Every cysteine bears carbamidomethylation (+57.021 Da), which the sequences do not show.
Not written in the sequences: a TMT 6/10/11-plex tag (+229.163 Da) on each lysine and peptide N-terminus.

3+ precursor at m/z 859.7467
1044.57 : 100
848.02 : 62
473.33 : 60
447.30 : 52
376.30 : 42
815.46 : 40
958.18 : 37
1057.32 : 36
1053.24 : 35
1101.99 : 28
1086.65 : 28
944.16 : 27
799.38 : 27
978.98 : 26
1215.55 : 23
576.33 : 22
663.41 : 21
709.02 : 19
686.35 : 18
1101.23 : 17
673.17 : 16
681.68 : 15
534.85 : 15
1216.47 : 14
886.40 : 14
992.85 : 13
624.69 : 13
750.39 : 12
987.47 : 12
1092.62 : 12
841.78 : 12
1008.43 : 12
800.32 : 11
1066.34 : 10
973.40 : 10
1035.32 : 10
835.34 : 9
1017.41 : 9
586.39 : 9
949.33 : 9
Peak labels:
- 376.30: y1
- 447.30: y2
- 576.33: y3
- 624.69: y9^2+
- 663.41: y4
- 681.68: y10^2+
- 686.35: b5
- 709.02: b12^2+
- 750.39: y5
- 799.38: b6
- 800.32: b6 isotope
- 848.02: b14-18^2+
- 886.40: b7
- 958.18: b16^2+
- 973.40: b8
- 1066.34: b18^2+
- 1086.65: b9
- 1092.62: b19-18^2+
- 1215.55: b10
- 1216.47: b10 isotope
Top hit: ASQGLLSSIENSES[Phospho]DSSEAK
Confidence in the match: fair
Competing matches: ASQGLLSSIENS[Phospho]ESDSSEAK - speculative; ASQGLLSSIENSESDS[Phospho]SEAK - speculative
Same sequence; the site is what is uncertain.
From protein: Telomere-associated protein RIF1 (RIF1, Q5UIP0)
Position in protein: 1541-1560
Protein's organism: Homo sapiens

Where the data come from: This one is from Homo sapiens. Nuclear/cytosolic fractionation; LysC/trypsin digestion, TMT labelling and pooling, Fe-NTA phosphopeptide enrichment, high-pH reversed-phase fractionation (6 fractions); nanoLC on Accucore150 C18, Orbitrap Fusion Lumos, SPS-MS3 TMT. Sample conditions: strain: HEK293T; material: cells; extract: phosphopeptide enrichment (Fe-NTA); fraction: 5. The protein sample was treated with trypsin for digestion. The peptide ions were fragmented by CID; the mass spectrometer was Orbitrap Fusion Lumos. Low-resolution MS/MS; allow 0.5 m/z on fragment masses.